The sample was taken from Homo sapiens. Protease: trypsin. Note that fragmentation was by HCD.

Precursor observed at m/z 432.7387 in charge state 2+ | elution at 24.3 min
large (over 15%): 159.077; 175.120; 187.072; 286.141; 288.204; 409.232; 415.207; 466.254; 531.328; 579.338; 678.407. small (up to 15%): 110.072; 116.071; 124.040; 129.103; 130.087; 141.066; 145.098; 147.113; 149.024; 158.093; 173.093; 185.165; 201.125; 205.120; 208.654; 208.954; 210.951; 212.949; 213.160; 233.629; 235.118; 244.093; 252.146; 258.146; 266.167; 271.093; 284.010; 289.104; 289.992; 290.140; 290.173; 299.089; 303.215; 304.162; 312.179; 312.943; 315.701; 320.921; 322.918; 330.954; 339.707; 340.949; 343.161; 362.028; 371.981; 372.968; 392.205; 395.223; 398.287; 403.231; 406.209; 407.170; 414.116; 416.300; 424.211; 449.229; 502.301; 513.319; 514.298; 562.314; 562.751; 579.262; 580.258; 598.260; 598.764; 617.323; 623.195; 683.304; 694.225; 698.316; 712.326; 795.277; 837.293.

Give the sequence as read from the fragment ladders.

Since the precursor at m/z 432.7387 has charge 2+, its neutral mass is 863.463 Da.

The y ions, taken from the C-terminus, build up from water plus a proton (19.018):
y1 175.120: +156.102 = R
y2 312.179: +137.059 = H
y3 409.232: +97.053 = P
y4 466.254: +57.022 = G
y5 579.338: +113.084 = L/I
y6 678.407: +99.069 = V
Mass difference, last y ion to MH+: 186.06 = a gap, perhaps W, or A + D, or E + G

b series | from N-terminus | start H+ (1.007):
b 187.072: +186.065 = a gap, perhaps W, or A + D, or E + G
b 286.141: +99.069 = V

The steps fix {186.065}VLGPHR, where a mass stands for residues that they leave open. I and L are not distinguished.

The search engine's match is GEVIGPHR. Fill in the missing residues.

186.065: GE, 186.064 by calculation
Calculated mass 863.461 Da; observed 863.463 Da.

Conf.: 99%
Labelled peaks: {"y4+": 466.254, "y5+": 579.338, "b2+": 187.072, "b3+": 286.141, "y1+": 175.120, "y6+": 678.407, "y3+": 409.232, "a2+": 159.077, "y5++": 290.173, "internal-VI-CO": 185.165, "a3+": 258.146, "y6++": 339.707, "y4++": 233.629, "y4-NH3+": 449.229, "y5-NH3+": 562.314, "internal-VI": 213.160, "y2+": 312.179, "y3-NH3+": 392.205, "y1-NH3+": 158.093, "imm H": 110.072, "internal-PH": 235.118, "y7-H2O++": 395.223}